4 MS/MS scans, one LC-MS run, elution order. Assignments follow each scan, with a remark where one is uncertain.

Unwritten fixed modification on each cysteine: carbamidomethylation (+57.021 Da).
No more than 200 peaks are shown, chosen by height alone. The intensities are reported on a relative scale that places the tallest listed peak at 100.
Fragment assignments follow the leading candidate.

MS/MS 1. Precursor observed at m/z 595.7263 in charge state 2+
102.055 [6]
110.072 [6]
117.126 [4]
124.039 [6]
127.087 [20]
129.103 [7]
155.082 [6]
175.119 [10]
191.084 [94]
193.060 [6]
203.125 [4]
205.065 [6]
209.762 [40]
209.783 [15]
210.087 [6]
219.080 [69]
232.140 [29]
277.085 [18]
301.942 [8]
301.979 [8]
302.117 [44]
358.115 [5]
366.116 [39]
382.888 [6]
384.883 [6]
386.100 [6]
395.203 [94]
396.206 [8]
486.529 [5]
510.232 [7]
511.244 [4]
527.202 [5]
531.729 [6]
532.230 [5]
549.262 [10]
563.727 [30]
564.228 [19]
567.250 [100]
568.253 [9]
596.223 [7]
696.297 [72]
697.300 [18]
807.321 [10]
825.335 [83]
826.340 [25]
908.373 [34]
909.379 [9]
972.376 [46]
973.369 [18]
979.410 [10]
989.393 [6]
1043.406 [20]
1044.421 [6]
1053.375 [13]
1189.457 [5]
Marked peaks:
| m/z | ion |
|---|---|
| 175.12 | y1 |
| 232.14 | y2 |
| 395.20 | y3 |
| 510.23 | y4 |
| 567.25 | y5 |
| 696.30 | y6 |
| 825.34 | y7 |
| 972.38 | y8 |
| 1043.41 | y9 |
| 219.08 | b2 |
| 366.12 | b3 |
| 807.32 | y7-H2O |
| 908.37 | y8-CH4SO |
| 979.41 | y9-CH4SO |
| 155.08 | b2-CH4SO |
| 302.12 | b3-CH4SO |
| 191.08 | a2 |
| 563.73 | precursor-CH4SO++ |
| 277.09 | internal M[Oxidation]E |
| 102.06 | imm. E |
| 396.21 | y3 isotope |
| 564.23 | precursor-CH4SO++ isotope |
| 568.25 | y5 isotope |
| 697.30 | y6 isotope |
| 826.34 | y7 isotope |
| 909.38 | y8-CH4SO isotope |
Ranked matches:
1) M[Oxidation]AM[Oxidation]EEGDYGR (confidence 0.99)
PTMs: oxidation on M1 and oxidation on M3
Matched intensity: 79%
Bonds covered: 9 of 9
Neutral mass: 1189.438 Da

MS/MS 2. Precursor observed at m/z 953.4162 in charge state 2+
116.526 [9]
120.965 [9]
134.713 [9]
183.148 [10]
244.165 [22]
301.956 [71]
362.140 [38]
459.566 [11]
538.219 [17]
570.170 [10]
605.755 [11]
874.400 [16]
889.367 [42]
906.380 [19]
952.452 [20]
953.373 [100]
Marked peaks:
| m/z | ion |
|---|---|
| 538.22 | y4 |
| 906.38 | y8 |
| 362.14 | b3 |
| 889.37 | y8-NH3 |
Ranked matches:
1) VDM[Oxidation]PLGQDQPAAEDEM[Oxidation]K (confidence 0.60)
Neutral mass: 1904.818 Da

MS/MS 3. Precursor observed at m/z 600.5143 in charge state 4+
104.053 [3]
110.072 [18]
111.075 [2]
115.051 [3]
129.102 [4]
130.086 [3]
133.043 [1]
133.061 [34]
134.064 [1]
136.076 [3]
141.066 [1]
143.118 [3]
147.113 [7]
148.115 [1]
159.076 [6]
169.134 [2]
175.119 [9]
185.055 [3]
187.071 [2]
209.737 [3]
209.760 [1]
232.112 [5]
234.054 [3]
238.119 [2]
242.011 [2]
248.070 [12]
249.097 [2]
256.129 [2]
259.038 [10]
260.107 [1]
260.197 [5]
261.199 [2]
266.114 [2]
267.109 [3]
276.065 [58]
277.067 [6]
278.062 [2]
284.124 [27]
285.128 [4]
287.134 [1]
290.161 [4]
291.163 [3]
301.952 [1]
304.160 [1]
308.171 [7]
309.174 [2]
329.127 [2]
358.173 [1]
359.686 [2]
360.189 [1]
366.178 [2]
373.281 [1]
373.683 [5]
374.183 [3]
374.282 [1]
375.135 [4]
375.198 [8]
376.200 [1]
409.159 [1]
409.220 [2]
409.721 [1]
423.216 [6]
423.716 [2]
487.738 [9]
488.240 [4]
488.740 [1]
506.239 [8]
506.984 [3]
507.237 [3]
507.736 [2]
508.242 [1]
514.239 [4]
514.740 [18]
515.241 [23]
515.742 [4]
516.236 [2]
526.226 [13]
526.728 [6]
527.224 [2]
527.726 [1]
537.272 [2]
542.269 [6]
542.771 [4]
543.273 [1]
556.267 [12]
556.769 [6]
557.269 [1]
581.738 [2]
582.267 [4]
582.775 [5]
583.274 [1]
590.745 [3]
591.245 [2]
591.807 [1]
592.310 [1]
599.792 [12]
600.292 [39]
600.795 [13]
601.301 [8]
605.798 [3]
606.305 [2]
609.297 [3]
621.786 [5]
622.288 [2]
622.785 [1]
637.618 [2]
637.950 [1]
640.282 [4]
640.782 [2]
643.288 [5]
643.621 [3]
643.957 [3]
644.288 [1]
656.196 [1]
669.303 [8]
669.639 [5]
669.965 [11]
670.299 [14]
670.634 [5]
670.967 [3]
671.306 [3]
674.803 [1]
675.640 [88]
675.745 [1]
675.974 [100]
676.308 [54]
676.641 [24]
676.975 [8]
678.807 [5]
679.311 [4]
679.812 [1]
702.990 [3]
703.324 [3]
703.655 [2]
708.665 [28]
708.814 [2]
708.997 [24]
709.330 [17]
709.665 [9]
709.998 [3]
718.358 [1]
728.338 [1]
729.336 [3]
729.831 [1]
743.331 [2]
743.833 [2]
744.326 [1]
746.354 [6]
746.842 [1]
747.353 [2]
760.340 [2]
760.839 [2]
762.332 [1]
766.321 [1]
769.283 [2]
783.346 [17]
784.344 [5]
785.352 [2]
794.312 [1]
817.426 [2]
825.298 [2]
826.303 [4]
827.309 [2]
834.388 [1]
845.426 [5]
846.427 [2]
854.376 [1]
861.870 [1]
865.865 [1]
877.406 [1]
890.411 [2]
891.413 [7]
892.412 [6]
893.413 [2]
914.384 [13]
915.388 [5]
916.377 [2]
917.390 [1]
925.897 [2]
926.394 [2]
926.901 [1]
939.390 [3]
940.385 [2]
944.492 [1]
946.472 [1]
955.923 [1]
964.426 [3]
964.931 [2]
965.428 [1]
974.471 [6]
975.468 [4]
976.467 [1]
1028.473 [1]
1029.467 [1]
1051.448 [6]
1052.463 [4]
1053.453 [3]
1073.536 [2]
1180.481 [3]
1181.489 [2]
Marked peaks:
| m/z | ion |
|---|---|
| 175.12 | y1 |
| 304.16 | y2 |
| 375.20 | y3 |
| 506.24 | y4 |
| 669.30 | y5 |
| 783.35 | y6 |
| 914.38 | y7 |
| 1051.45 | y8 |
| 526.23 | y8++ |
| 1180.48 | y9 |
| 590.75 | y9++ |
| 640.28 | y10++ |
| 708.81 | y11++ |
| 964.43 | y15++ |
| 643.29 | y15+++ |
| 675.64 | y16+++ |
| 506.98 | y16++++ |
| 708.67 | y17+++ |
| 276.07 | b2 |
| 375.14 | b3 |
| 854.38 | b7 |
| 674.80 | b11++ |
| 743.33 | b12++ |
| 865.87 | b14++ |
| 287.13 | y2-NH3 |
| 358.17 | y3-NH3 |
| 766.32 | y6-NH3 |
| 581.74 | y9-H2O++ |
| 955.92 | y15-NH3++ |
| 248.07 | a2 |
| 232.11 | internal CV-CO |
| 249.10 | internal EH-H2O |
| 260.11 | internal CV |
| 267.11 | internal EH |
| 366.18 | internal EHV |
| 609.30 | internal PPREE |
| 746.35 | internal PPREEH |
| 104.05 | imm. M |
| 110.07 | imm. H |
| 133.04 | imm. C(cam) |
| 136.08 | imm. Y |
| 111.08 | imm. H isotope |
| 277.07 | b2 isotope |
| 376.20 | y3 isotope |
| 507.24 | y16++++ isotope |
| 526.73 | y8++ isotope |
| 591.25 | y9++ isotope |
| 640.78 | y10++ isotope |
| 643.62 | y15+++ isotope |
| 643.96 | y15+++ 2nd isotope |
| 644.29 | y15+++ 3rd isotope |
| 675.97 | y16+++ isotope |
| 676.31 | y16+++ 2nd isotope |
| 676.64 | y16+++ 3rd isotope |
| 709.00 | y17+++ isotope |
| 709.33 | y17+++ 2nd isotope |
| 709.67 | y17+++ 3rd isotope |
| 743.83 | b12++ isotope |
| 747.35 | internal PPREEH isotope |
| 784.34 | y6 isotope |
| 785.35 | y6 2nd isotope |
| 915.39 | y7 isotope |
| 964.93 | y15++ isotope |
| 965.43 | y15++ 2nd isotope |
| 1181.49 | y9 isotope |
Ranked matches:
1) DCVPPREEHVEHMNYMAER (confidence 0.99)
PTMs: only the fixed ones
Matched intensity: 54%
Bonds covered: 15 of 18
Neutral mass: 2398.028 Da
Likely co-fragmented peptide: GIHGDDDDILK, charge 2, m/z 599.29; its peaks: y1 147.11, y2 260.20, b3 308.17, y3 373.28, y6 718.36, b8 825.30, y8 890.41

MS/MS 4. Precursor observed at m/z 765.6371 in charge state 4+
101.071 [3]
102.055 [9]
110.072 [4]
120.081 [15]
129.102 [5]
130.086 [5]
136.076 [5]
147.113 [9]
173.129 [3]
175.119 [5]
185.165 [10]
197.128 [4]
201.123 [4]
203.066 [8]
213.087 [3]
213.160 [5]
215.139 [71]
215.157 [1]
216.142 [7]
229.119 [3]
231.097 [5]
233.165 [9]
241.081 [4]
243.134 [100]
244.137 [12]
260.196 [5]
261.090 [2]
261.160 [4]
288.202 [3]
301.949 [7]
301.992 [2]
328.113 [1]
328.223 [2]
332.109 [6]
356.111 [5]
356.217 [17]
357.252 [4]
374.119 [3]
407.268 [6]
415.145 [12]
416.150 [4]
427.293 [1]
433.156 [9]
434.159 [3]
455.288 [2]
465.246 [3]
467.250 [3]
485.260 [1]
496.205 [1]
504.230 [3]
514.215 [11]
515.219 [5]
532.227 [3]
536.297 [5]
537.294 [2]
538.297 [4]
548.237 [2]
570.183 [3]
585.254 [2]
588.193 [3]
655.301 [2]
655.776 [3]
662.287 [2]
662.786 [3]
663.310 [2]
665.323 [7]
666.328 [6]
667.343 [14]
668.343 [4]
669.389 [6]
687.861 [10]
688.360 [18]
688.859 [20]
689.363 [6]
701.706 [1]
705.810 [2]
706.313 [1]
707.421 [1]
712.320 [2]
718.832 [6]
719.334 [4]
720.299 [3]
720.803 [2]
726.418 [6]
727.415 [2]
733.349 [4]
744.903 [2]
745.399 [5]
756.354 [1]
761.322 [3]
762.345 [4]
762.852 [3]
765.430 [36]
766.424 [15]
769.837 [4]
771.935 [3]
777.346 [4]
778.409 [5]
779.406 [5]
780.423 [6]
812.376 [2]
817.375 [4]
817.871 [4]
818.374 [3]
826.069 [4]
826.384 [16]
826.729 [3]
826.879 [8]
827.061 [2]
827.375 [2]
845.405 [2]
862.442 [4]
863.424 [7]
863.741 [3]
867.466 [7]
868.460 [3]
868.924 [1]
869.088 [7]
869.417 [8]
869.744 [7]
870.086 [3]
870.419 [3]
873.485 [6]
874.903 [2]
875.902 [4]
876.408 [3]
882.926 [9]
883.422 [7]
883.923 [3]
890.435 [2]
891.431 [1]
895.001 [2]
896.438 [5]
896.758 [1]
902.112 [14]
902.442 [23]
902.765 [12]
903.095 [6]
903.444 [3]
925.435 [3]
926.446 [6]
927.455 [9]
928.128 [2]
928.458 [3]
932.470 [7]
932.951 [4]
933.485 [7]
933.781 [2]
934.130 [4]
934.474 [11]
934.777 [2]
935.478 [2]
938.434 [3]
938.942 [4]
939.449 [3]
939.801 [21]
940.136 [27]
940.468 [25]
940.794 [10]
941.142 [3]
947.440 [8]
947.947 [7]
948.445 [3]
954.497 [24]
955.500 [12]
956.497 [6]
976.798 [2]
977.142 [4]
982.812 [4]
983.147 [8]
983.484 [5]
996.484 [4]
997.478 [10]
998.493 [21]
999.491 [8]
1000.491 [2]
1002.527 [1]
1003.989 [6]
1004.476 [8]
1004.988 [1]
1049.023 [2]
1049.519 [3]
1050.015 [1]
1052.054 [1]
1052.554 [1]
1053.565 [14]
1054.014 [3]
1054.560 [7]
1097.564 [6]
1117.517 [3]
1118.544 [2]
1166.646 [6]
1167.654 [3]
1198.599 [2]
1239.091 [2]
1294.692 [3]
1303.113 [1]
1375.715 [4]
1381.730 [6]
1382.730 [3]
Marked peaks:
| m/z | ion |
|---|---|
| 147.11 | y1 |
| 260.20 | y2 |
| 407.27 | y3 |
| 667.34 | y5 |
| 867.47 | y7 |
| 954.50 | y8 |
| 1053.57 | y9 |
| 1166.65 | y10 |
| 1294.69 | y11 |
| 1381.73 | y12 |
| 1049.02 | y18++ |
| 826.07 | y22+++ |
| 1303.11 | y23++ |
| 869.09 | y23+++ |
| 902.11 | y24+++ |
| 939.80 | y25+++ |
| 982.81 | y26+++ |
| 243.13 | b2 |
| 356.22 | b3 |
| 455.29 | b4 |
| 947.44 | b17++ |
| 1003.99 | b18++ |
| 934.13 | b25+++ |
| 129.10 | y1-H2O |
| 130.09 | y1-NH3 |
| 874.90 | b16-NH3++ |
| 938.43 | b17-H2O++ |
| 938.94 | b17-NH3++ |
| 215.14 | a2 |
| 328.22 | a3 |
| 427.29 | a4 |
| 173.13 | internal TV-CO |
| 185.17 | internal IV-CO |
| 201.12 | internal TV |
| 213.09 | internal TE-H2O |
| 213.16 | internal IV |
| 229.12 | internal VE |
| 231.10 | internal TE |
| 233.17 | internal FI-CO |
| 261.09 | internal ME |
| 261.16 | internal FI |
| 101.07 | imm. Q |
| 102.06 | imm. E |
| 110.07 | imm. H |
| 120.08 | imm. F |
| 136.08 | imm. Y |
| 216.14 | a2 isotope |
| 244.14 | b2 isotope |
| 668.34 | y5 isotope |
| 869.42 | y23+++ isotope |
| 902.44 | y24+++ isotope |
| 939.45 | b17-NH3++ isotope |
| 940.14 | y25+++ isotope |
| 940.47 | y25+++ 2nd isotope |
| 947.95 | b17++ isotope |
| 948.45 | b17++ 2nd isotope |
| 955.50 | y8 isotope |
| 956.50 | y8 2nd isotope |
| 983.15 | y26+++ isotope |
| 983.48 | y26+++ 2nd isotope |
| 1049.52 | y18++ isotope |
| 1050.02 | y18++ 2nd isotope |
| 1054.56 | y9 isotope |
| 1167.65 | y10 isotope |
| 1382.73 | y12 isotope |
Ranked matches:
1) LEIVEGANHGYTEHQSQLVSTVMEFIK (confidence 0.99)
PTMs: none
Matched intensity: 50%
Bonds covered: 16 of 26
Neutral mass: 3058.519 Da

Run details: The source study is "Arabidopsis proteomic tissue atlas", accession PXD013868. The sample was prepared from Arabidopsis thaliana. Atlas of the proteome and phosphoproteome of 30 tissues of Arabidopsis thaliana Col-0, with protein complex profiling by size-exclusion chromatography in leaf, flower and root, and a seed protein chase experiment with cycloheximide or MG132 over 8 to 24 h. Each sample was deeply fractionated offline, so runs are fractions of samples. Sample conditions: strain: Columbia-0; genotype: wild type. Digested with trypsin. The mass spectrometer used was Q Exactive HF, with HCD as the fragmentation method.